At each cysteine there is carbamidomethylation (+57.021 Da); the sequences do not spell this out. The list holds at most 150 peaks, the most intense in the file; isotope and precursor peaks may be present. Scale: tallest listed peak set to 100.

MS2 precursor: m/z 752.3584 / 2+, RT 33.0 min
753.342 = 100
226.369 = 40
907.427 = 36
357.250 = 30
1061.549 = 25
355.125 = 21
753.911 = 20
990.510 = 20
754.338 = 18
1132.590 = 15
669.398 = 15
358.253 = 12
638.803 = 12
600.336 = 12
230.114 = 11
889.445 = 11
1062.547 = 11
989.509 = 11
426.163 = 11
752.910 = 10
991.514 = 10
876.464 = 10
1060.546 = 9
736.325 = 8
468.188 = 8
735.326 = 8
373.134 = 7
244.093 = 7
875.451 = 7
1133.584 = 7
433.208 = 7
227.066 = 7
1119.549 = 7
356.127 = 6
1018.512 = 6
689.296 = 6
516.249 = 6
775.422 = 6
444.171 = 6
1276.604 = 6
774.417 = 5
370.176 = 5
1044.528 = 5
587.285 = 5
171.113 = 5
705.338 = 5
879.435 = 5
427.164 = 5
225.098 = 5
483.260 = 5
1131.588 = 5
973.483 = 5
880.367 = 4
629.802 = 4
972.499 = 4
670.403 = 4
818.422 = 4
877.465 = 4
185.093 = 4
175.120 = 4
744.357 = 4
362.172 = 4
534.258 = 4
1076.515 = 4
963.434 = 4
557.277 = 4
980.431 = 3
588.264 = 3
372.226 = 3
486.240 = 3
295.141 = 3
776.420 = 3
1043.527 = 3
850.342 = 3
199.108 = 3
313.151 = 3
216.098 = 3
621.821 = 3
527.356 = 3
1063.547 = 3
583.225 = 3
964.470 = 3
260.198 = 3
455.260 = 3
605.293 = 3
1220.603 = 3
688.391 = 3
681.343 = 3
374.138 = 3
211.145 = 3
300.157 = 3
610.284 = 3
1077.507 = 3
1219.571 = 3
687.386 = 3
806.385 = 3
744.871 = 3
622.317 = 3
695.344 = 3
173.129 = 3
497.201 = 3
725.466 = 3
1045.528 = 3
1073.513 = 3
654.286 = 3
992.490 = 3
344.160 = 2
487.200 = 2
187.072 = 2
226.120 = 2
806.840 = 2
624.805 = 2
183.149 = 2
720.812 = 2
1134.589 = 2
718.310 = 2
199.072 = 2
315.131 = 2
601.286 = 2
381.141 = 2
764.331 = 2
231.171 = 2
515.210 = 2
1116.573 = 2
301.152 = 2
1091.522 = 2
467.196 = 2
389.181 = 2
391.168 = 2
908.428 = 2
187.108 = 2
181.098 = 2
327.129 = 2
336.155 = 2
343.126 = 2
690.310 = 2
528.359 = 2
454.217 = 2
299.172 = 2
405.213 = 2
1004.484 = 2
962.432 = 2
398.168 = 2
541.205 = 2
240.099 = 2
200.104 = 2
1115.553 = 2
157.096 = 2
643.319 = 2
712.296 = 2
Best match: EDQAANTSCGLPLK, probability 99%
PTMs: only the fixed ones
Protein match: Probable E3 ubiquitin-protein ligase HECTD4 (HECTD4, Q9Y4D8)
Position in protein: 112-125
Species: Homo sapiens
Precursor neutral mass: 1502.702 Da
Stretches of unproven order: E1-Q3, N6-T7, G10-L11, L13-K14
Identified fragments: [(357.250, "y3"), (355.125, "b3-18"), (358.253, "y3 M+1"), (989.509, "y9"), (426.163, "b4-18"), (1060.546, "y10"), (373.134, "b3"), (227.066, "b2-18"), (356.127, "b3-18 M+1"), (444.171, "b4"), (774.417, "y7"), (427.164, "b4-18 M+1"), (1131.588, "y11"), (1043.527, "y10-17"), (527.356, "y5"), (260.198, "y2"), (374.138, "b3 M+1"), (687.386, "y6"), (497.201, "b5-18"), (315.131, "int(DQA)"), (515.210, "b5"), (528.359, "y5 M+1"), (712.296, "b7-18")]

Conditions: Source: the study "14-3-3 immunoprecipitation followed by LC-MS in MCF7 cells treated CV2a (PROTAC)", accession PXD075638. This one is from Homo sapiens. Experimental condition: strain: MCF7; material: cells; extract: pan-14-3-3 immunoprecipitation. Protein digestion was performed with trypsin. Spectra were recorded on Orbitrap Exploris 480 using HCD fragmentation.